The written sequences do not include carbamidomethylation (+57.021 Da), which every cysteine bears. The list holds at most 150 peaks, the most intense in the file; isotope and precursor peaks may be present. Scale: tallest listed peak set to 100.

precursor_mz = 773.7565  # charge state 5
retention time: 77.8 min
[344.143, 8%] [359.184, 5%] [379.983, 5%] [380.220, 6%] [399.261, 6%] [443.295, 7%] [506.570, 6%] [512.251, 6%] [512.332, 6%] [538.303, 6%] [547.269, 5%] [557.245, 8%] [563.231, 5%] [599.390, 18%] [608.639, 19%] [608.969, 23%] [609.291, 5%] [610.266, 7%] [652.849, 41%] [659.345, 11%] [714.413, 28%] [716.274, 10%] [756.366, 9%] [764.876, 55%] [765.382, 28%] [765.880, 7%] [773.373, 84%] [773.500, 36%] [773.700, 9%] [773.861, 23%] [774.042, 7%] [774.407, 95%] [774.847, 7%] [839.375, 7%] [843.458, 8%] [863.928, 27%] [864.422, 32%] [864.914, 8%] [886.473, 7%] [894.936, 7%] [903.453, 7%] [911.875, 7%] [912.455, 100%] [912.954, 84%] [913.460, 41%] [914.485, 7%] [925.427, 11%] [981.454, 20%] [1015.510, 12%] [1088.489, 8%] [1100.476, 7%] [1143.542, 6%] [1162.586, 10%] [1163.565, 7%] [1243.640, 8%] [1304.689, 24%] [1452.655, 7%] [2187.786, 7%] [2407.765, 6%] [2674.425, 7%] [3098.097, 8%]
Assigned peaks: b3 at 344.143, y4 at 443.295, y6 at 599.390, y18+++ at 608.639, y18+++ isotope at 608.969, y7 at 714.413, b6 at 716.274, y8 at 843.458, y17++ at 863.928, y17++ isotope at 864.422, y18-H2O++ at 903.453, y18++ at 912.455, y18++ isotope at 912.954, y18++ 2nd isotope at 913.460, y9 at 914.485, b9 at 1100.476, y28-NH3++ at 1452.655
First choice: DLDENEVERPEEENASANPPSGIEEEAAEN[Deamidated]GVAKPK
Probability correct: 90%
Modified residues: deamidation on N30
Theoretical neutral mass: 3863.7457 Da
Explained intensity: 40%
Protein match: Pre-mRNA 3'-end-processing factor FIP1 (Fip1l1, Q9D824)
Protein positions: 41-76
Species: Mus musculus
Observed mass: 3863.746 Da

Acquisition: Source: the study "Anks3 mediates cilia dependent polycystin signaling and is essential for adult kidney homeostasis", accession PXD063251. This one is from Mus musculus. The digest was prepared with trypsin. Which instrument? Q Exactive Plus.